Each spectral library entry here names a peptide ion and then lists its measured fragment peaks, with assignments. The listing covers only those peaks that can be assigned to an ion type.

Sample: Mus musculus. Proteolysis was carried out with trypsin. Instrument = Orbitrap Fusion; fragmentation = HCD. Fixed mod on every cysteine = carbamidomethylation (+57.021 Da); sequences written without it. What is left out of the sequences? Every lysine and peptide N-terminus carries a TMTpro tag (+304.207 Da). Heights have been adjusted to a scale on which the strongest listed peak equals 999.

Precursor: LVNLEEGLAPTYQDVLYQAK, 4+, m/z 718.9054
102.055	155	immonium E
136.076	497	immonium Y
143.119	68	internal GL-CO
171.113	100	internal GL
181.098	144	internal PT-H2O
199.108	106	internal PT
244.093	92	internal QD
292.130	148	internal YQ
316.115	92	internal EEG
343.162	79	internal QDV
407.157	111	internal YQD
418.301	362	b1
451.322	999	y1
490.229	125	internal PTYQ
517.370	260	b2
522.359	381	y2
605.259	207	internal PTYQD
631.412	676	b3
633.396	116	y3-NH3
650.417	291	y3
704.324	91	internal PTYQDV
744.496	500	b4
813.482	365	y4
815.453	93	y11++
873.541	193	b5
926.569	147	y5
1059.606	412	b7
1243.729	186	b9
ID confidence: 99%